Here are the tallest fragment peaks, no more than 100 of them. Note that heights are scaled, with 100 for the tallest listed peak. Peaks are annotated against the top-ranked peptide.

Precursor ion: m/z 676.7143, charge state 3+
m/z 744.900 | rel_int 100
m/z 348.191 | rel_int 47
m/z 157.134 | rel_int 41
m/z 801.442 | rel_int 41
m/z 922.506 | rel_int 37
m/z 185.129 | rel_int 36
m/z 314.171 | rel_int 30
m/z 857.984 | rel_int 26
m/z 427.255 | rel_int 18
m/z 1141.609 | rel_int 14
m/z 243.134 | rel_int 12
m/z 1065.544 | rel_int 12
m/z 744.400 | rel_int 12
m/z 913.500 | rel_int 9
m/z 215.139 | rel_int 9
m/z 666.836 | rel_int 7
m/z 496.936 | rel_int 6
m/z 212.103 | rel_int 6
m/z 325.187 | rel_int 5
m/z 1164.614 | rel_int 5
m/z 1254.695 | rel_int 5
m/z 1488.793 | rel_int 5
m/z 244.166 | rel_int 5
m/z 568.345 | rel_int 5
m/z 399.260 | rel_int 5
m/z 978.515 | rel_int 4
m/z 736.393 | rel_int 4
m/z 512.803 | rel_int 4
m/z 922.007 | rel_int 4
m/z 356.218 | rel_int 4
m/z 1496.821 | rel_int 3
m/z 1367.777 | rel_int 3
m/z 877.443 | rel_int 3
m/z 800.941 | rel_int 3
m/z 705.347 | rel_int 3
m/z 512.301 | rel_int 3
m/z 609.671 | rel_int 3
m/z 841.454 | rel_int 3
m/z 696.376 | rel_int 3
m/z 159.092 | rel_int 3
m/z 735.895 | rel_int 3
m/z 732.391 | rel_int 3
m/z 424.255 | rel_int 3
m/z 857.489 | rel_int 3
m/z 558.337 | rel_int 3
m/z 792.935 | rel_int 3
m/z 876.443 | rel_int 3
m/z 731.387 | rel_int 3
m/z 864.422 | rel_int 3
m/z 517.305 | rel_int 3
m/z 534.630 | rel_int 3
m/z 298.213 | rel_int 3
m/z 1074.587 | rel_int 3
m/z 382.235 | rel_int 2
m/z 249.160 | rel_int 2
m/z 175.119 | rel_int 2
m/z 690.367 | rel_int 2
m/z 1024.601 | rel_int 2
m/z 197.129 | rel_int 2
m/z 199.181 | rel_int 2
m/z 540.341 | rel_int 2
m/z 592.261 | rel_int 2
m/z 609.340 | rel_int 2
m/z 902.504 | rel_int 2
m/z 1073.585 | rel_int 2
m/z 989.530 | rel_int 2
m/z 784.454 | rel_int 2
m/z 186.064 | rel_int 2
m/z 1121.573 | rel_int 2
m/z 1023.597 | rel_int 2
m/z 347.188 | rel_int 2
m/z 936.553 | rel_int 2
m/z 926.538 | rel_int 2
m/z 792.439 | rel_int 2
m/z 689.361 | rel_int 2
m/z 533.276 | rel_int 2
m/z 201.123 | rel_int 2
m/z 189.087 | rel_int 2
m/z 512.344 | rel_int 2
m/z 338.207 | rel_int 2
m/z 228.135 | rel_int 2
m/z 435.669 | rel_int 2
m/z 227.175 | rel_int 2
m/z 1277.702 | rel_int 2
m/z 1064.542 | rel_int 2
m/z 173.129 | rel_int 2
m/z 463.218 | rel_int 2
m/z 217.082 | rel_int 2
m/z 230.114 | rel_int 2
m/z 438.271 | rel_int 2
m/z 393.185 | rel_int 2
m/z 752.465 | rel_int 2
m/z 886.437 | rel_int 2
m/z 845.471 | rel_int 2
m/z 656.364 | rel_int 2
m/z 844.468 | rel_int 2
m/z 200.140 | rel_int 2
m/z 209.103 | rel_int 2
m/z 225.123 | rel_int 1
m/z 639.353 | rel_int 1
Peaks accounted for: {"y2": 348.191, "y3": 463.218, "y4": 592.261, "y5": 705.347, "y6": 841.454, "y7": 978.515, "y8": 1065.544, "y8^2": 533.276, "y9": 1164.614, "y10": 1277.702, "y10^2": 639.353, "y11^2": 696.376, "y12": 1488.793, "y12^2": 744.900, "y13^2": 801.442, "y14^2": 857.984, "b2": 185.129, "b3": 314.171, "b4": 427.255, "b5": 540.341, "b16^2": 922.506, "y12-18^2": 735.895, "y12-17^2": 736.393, "y13-18^2": 792.439, "y13-17^2": 792.935, "b16-18^2": 913.500, "a2": 157.134, "a4": 399.260, "a5": 512.344, "internal-IL-28": 199.181, "internal-NL-28": 200.140, "internal-PN": 212.103, "internal-LE-28": 215.139, "internal-LE-18": 225.123, "internal-IL": 227.175, "internal-NL": 228.135, "internal-LE": 243.134, "internal-LPN": 325.187, "internal-LEI-18": 338.207, "internal-LEI": 356.218, "internal-PNLV": 424.255, "internal-ILPN": 438.271}
Proposed sequence: ALEILPNLVSHK[Label:13C(6)15N(2)]IEDYR[Label:13C(6)15N(4)], very high
Mods: a heavy SILAC label on K12 and a heavy SILAC label on R17
Monoisotopic mass: 2027.1170 Da
Bonds covered: 15 of 16
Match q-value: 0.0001
Organism: Drosophila melanogaster
Stretches of unproven order: A1-L2

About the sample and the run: Material from Drosophila melanogaster was analysed. Sample details: strain: S2R+; material: cells; silac mix: Hakai knockdown (heavy) vs lacZ control knockdown (light), forward. Digestion of the proteins employed trypsin. Spectra from Q Exactive Plus, fragmentation method HCD.